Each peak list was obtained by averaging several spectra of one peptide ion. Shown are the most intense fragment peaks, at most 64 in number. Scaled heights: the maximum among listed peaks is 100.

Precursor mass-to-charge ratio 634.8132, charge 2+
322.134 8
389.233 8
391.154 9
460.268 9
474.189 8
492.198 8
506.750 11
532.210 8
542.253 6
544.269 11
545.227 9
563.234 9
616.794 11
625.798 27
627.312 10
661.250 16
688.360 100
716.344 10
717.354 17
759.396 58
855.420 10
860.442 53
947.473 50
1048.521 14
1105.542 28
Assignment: YGTSTAPMAIEK, probability 0.99
PTMs: none
Monoisotopic mass: 1267.6118 Da
Share of listed intensity explained: 79%
Backbone bonds with an ion: 8 of 11
Assignments: {"688.36": "y6", "759.40": "y7", "860.44": "y8", "947.47": "y9", "1105.54": "y11", "625.80": "precursor-H2O 2+", "1048.52": "y10", "544.27": "y11-H2O 2+", "563.23": "b6-H2O", "460.27": "y4", "391.15": "b4-H2O", "389.23": "y3", "322.13": "b3", "492.20": "b5-H2O", "542.25": "int. PMAIE"}

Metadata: organism=Zea mays. The fragments were produced by CID.